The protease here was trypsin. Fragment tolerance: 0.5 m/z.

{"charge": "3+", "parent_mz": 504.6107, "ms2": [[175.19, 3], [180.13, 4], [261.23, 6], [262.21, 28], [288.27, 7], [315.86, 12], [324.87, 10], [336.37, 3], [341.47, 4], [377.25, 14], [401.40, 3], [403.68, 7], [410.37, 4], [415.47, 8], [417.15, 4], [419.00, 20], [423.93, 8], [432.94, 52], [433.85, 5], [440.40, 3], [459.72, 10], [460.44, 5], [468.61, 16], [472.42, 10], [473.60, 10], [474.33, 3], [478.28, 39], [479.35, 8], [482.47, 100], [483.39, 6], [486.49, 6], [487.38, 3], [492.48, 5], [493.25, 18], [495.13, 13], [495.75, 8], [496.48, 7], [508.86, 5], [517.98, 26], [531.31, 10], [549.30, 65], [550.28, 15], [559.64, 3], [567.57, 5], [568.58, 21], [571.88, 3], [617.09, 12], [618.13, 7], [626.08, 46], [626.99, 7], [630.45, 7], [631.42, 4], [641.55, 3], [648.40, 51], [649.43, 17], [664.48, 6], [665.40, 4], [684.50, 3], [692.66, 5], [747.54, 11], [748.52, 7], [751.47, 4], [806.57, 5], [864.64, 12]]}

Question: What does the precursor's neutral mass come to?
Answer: Taking the proton mass 1.00728 off the m/z and then multiplying by 3 gives 1510.810 Da.

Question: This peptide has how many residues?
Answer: Peptide length = 13 residues.

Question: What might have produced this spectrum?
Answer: KKPFYSIVATDSR
Confidence in the match: firm, 99%

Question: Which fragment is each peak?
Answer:
  175.19 y1
  262.21 y2
  377.25 y3
  478.28 y4
  549.30 y5
  648.40 y6
  324.87 y6^2+
  664.48 b5
  751.47 b6
  864.64 b7
  432.94 b7^2+
  482.47 b8^2+
  517.98 b9^2+
  568.58 b10^2+
  626.08 b11^2+
  531.31 y5-H2O
  336.37 b3-H2O
  617.09 b11-H2O^2+
  479.35 y4 M+1
  550.28 y5 M+1
  649.43 y6 M+1

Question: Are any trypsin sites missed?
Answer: 1; cleavage was missed after K1.

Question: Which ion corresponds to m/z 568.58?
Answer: For m/z 568.58, the assignment is b10^2+: the first 10 residues (KKPFYSIVAT), charge 2+.